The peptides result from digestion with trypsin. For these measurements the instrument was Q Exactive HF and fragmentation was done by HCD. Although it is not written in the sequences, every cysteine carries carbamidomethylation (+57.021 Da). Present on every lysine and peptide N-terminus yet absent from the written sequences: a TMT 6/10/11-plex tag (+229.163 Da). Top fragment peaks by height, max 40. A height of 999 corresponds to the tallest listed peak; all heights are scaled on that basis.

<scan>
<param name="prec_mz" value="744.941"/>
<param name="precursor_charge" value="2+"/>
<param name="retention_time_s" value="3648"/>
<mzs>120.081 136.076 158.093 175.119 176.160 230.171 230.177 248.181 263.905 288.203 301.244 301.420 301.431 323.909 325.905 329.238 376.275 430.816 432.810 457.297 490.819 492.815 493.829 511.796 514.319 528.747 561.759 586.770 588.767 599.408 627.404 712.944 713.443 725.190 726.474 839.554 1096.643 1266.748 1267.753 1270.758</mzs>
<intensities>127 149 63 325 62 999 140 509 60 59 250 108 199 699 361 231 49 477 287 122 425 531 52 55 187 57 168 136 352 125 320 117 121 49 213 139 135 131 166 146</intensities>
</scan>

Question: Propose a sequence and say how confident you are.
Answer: VQGLVISQM(+15.99)LR (0.99)

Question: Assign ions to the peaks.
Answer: 158.093 is y1-NH3 | 175.119 is y1 | 230.171 is cleaved tag | 288.203 is y2 | 301.244 is a1 | 329.238 is b1 | 457.297 is b2 | 514.319 is b3 | 599.408 is a4 | 627.404 is b4 | 712.944 is prec-CH4SO(2+) | 713.443 is prec-CH4SO(2+) M+1 | 726.474 is b5 | 839.554 is b6 | 1096.643 is y10-CH4SO

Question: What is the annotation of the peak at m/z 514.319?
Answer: That peak, m/z 514.319, is b3: the first 3 residues (VQG), charge 1+.

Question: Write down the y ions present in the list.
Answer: y1 and y2.

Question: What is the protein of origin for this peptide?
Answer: Vacuolar protein sorting-associated protein 51 homolog (Vps51, Q3UVL4), residues 582 to 592.

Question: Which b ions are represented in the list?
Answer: b1, b2, b3, b4, b5 and b6.